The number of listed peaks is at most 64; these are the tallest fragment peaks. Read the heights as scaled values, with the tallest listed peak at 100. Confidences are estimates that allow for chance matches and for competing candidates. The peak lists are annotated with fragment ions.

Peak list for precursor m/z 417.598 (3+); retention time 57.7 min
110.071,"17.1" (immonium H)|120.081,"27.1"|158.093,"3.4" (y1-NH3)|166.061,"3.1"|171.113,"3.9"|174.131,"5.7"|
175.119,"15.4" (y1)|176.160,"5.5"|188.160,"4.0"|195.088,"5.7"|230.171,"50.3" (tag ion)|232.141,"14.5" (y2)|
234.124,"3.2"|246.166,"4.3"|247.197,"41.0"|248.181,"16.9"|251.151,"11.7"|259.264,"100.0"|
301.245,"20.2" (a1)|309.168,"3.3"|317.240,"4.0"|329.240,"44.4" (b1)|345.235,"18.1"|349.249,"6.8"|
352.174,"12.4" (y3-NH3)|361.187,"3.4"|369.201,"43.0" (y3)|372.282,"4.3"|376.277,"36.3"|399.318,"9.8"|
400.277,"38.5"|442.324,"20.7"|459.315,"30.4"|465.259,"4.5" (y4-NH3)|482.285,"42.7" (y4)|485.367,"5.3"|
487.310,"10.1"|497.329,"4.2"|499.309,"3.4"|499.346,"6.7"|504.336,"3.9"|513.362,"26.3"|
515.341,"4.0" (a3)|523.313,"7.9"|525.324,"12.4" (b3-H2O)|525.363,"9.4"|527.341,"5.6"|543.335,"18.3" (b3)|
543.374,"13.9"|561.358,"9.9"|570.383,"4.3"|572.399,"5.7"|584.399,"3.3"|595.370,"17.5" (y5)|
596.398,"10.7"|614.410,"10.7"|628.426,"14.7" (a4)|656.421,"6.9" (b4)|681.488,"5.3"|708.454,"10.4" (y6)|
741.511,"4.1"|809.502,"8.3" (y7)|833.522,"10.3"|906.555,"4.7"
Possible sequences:
  [+229.1629]-VP[+15.9949]TLILHGR (0.65)

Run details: Source species: Bacillus subtilis PY79. The sample: strain: PY79; material: mature spores; extract: high pH reversed-phase peptide fraction; fraction: 8. Protease for the digest: trypsin. Measurements were performed with Orbitrap Fusion as the instrument.